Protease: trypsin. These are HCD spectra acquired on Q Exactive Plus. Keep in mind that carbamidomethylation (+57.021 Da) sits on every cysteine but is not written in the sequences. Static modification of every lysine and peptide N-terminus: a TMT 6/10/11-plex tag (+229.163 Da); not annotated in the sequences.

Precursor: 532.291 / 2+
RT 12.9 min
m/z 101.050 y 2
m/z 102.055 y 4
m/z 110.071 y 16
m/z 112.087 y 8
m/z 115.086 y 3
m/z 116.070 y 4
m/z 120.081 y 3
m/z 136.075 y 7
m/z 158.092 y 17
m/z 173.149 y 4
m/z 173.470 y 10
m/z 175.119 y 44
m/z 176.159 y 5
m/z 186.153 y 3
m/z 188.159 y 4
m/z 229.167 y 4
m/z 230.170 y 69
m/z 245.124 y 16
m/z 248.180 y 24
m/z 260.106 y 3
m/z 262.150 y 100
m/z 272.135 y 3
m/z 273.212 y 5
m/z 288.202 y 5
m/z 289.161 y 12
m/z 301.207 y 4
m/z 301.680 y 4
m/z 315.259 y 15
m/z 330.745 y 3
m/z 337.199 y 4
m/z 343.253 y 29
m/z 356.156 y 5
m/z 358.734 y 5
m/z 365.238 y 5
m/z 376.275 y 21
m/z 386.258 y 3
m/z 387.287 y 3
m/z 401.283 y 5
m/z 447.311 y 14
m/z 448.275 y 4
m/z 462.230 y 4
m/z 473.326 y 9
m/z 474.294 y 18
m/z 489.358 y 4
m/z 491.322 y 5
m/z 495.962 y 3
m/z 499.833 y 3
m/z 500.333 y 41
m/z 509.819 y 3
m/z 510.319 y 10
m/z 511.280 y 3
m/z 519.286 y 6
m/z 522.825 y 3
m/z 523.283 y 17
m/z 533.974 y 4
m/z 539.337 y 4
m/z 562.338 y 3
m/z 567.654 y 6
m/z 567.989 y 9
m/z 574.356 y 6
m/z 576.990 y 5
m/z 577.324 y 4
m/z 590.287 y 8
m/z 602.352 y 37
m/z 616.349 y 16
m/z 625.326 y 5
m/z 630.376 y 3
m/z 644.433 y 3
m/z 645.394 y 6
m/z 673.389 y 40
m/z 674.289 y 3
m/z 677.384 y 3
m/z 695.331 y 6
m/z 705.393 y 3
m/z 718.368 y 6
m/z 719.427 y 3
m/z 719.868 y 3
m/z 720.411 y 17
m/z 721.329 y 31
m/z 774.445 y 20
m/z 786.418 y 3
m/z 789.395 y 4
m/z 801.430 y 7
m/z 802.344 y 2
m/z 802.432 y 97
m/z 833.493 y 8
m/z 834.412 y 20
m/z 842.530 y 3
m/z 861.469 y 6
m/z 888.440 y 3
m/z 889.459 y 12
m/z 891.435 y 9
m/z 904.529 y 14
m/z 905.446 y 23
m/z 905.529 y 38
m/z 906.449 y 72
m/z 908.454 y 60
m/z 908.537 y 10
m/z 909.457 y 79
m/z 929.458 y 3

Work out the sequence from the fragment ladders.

With m/z 532.291 and charge 2+, the precursor has a neutral mass of 1062.567 Da.

y series, C-terminal residue first, counted from water plus a proton (19.018):
y1 175.119: +156.101 = R
y2 262.150: +87.031 = S
y4 462.230: +200.080 = tentatively A + E, order unknown
y5 590.287: +128.057 = Q
y6 721.329: +131.042 = M
Spacing between the final y ion and MH+: 342.25 = L/I with the terminal +229.16

In the b series, reading runs from the N-terminus and begins at a proton (1.007):
b1 343.253: +342.246 = L/I with the terminal +229.16
b2 474.294: +131.041 = M
b3 602.352: +128.058 = Q
b4 673.389: +71.037 = A
b5 802.432: +129.043 = E
b6 889.459: +87.027 = S
MH+ less water exceeds the last b ion by 156.11, corresponding to R

The peptide in the match is LMQAESR, at 1062.569 Da by calculation. The ladders do not distinguish L from I.

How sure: firm
Peak identities: 175.12 [y1] | 262.15 [y2] | 462.23 [y4] | 590.29 [y5] | 721.33 [y6] | 343.25 [b1] | 474.29 [b2] | 602.35 [b3] | 673.39 [b4] | 802.43 [b5] | 889.46 [b6] | 158.09 [y1-NH3] | 245.12 [y2-NH3] | 315.26 [a1] | 574.36 [a3] | 645.39 [a4] | 861.47 [a6] | 523.28 [parent-H2O 2+] | 102.06 [imm E] | 112.09 [imm R-NH3] | 230.17 [cleaved tag]